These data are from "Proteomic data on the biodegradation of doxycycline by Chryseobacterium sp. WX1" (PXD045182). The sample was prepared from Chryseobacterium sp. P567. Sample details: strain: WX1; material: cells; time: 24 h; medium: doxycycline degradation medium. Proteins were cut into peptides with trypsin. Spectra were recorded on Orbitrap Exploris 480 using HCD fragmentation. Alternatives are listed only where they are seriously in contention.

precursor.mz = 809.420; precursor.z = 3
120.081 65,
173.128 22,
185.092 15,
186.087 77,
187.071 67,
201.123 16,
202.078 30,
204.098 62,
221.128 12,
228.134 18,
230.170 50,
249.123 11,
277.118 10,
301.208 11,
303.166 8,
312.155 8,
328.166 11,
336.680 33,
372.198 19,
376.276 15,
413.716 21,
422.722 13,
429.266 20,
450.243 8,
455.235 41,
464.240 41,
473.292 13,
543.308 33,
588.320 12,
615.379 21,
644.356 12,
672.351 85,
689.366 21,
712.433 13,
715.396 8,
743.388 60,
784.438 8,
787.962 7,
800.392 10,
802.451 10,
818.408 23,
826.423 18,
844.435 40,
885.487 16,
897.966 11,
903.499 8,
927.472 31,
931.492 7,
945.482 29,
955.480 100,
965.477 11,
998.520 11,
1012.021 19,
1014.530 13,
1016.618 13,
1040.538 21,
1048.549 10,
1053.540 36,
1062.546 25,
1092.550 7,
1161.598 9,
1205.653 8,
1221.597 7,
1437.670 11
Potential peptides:
1. [TMT6plex]-AGANEATTFETDK[TMT6plex]DITVQG, likely, 65%
2. [TMT6plex]-AGANEATTFETDK[TMT6plex]DLTVQG, unlikely, 35%
These differ only by I and L, which have the same mass.
Measured neutral mass: 2425.238 Da
Peak identities, assuming the first:
955.48 → b14++
672.35 → b5
186.09 → y2-H2O
187.07 → y2-NH3
120.08 → immonium F
204.10 → y2
743.39 → b6
230.17 → tag ion
844.44 → b7
1053.54 → b16-H2O++
543.31 → b4
927.47 → b8-H2O
945.48 → b8
1062.55 → b16++
173.13 → internal TV-CO
689.37 → internal TDK[TMT6plex]D
429.27 → b3
1012.02 → b15++
826.42 → b7-H2O
228.13 → internal VQ
201.12 → internal TV
473.29 → internal DK[TMT6plex]
221.13 → internal TF-CO
644.36 → a5
588.32 → internal DK[TMT6plex]D
1437.67 → b12
301.21 → b1
897.97 → b13++
249.12 → internal TF
277.12 → internal FE
715.40 → a6
303.17 → y3
1205.65 → y9
1092.55 → b9
1221.60 → b10